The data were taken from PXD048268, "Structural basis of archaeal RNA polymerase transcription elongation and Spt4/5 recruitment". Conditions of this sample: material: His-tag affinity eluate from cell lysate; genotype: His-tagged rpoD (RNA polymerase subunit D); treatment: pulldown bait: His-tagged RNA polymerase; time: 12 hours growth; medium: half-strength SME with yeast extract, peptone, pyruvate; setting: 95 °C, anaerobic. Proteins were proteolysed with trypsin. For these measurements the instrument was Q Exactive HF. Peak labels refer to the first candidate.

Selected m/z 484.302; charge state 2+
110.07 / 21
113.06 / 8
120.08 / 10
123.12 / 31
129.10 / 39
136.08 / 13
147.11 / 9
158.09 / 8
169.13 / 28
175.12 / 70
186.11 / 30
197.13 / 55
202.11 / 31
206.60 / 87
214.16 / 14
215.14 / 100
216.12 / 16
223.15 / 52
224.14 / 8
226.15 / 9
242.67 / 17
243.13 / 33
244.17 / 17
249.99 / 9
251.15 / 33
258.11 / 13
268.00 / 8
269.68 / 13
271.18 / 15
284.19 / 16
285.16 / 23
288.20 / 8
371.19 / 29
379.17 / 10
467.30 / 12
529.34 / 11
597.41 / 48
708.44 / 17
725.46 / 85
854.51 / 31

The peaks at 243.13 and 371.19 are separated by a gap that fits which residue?
Here the gap is 128.06, a match for glutamine (Q) with its residue mass of 128.06.

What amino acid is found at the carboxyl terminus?
R, arginine.

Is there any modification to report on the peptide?
No modification to report.

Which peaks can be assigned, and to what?
y1 +R at 175.12 | y2 +I at 288.20 | y4 2+ +PV at 242.67 | y5 +L at 597.41 | y6 +Q at 725.46 | y7 +E at 854.51 | b2 +IE at 243.13 | b3 +Q at 371.19 | y1-NH3 at 158.09 | y2-NH3 at 271.18 | y4-NH3 at 467.30 | y6-NH3 at 708.44 | a2 at 215.14 | int(PV-CO) at 169.13 | int(PV) at 197.13 | int(EQ) at 258.11

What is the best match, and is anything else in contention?
IEQLPVIR
Conf.: 0.99

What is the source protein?
CBS domain-containing protein (PFDSM3638_09190, A0A5C0XRM8), residues 252 to 259.

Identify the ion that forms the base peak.
m/z 215.14, ion a2, the first 2 residues (IE), charge 1+, minus CO.